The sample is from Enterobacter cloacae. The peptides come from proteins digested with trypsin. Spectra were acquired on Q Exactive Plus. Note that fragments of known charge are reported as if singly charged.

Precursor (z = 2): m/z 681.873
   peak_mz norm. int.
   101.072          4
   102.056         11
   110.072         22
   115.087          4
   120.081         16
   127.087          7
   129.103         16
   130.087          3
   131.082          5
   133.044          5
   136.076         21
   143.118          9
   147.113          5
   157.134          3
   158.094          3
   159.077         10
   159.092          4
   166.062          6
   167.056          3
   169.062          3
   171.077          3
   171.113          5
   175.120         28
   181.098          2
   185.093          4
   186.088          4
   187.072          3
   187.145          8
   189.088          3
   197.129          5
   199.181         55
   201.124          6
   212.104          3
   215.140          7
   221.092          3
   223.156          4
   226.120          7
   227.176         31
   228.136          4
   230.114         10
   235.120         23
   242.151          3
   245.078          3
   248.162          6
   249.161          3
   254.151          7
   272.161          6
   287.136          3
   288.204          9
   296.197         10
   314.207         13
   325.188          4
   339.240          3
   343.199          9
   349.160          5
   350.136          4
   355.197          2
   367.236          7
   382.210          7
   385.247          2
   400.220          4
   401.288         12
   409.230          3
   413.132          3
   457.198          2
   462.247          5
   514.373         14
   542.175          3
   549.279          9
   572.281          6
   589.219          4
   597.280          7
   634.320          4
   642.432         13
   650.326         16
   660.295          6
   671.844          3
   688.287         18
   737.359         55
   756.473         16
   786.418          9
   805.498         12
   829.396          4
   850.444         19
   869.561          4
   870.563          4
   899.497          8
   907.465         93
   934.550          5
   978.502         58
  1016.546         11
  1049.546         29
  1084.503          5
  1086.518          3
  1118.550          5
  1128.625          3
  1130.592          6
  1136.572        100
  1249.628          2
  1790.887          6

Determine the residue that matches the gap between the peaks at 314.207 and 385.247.
The residue mass of alanine (A) is 71.037, which matches the gap of 71.040.

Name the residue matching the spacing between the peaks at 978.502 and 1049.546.
The gap is 71.044, which matches alanine (A), residue mass 71.037.

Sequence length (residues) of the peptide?
Length: 13 residues.

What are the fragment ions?
m/z 175.120: y1
m/z 462.247: y3
m/z 549.279: y4
m/z 650.326: y5
m/z 737.359: y6
m/z 850.444: y7
m/z 907.465: y8
m/z 978.502: y9
m/z 1049.546: y10
m/z 1136.572: y11
m/z 227.176: b2
m/z 314.207: b3
m/z 385.247: b4
m/z 158.094: y1-NH3
m/z 296.197: b3-H2O
m/z 367.236: b4-H2O
m/z 199.181: a2
m/z 131.082: internal SA-CO
m/z 143.118: internal GL-CO
m/z 159.077: internal SA
m/z 171.077: internal ST-H2O
m/z 171.113: internal GL
m/z 189.088: internal ST
m/z 201.124: internal LS
m/z 212.104: internal SAA-H2O
m/z 230.114: internal SAA
m/z 242.151: internal AGL
m/z 254.151: internal LSA-H2O
m/z 272.161: internal LSA
m/z 287.136: internal SAAG
m/z 343.199: internal LSAA
m/z 159.092: Imm-W

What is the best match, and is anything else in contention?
{"LLSAAGLSTSWTR": "99%"}